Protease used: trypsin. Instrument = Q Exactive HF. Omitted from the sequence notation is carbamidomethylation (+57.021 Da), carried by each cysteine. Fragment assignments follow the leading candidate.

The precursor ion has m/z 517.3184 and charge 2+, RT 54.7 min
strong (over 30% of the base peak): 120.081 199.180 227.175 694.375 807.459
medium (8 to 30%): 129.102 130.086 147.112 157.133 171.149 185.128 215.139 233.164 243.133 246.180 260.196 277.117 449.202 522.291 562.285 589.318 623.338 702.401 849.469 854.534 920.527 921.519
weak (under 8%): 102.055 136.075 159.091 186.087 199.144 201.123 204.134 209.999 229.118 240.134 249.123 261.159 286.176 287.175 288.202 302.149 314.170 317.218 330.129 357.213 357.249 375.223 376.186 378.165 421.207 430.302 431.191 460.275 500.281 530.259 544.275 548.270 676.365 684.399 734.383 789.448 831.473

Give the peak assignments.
{"147.112": "y1", "246.180": "y2", "375.223": "y3", "522.291": "y4", "623.338": "y5", "694.375": "y6", "807.459": "y7", "227.175": "b2", "129.102": "y1-H2O", "130.086": "y1-NH3", "357.213": "y3-H2O", "676.365": "y6-H2O", "789.448": "y7-H2O", "199.180": "a2", "157.133": "int(IA-CO)", "185.128": "int(IA)", "201.123": "int(EV-CO)", "229.118": "int(EV)", "249.123": "int(TF)", "277.117": "int(FE)", "286.176": "int(IAT)", "376.186": "int(FEV)", "378.165": "int(TFE)", "449.202": "int(ATFE)", "102.055": "imm E", "120.081": "imm F"}

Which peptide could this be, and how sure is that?
ILIATFEVK
Match probability: 99%
Competing matches: none found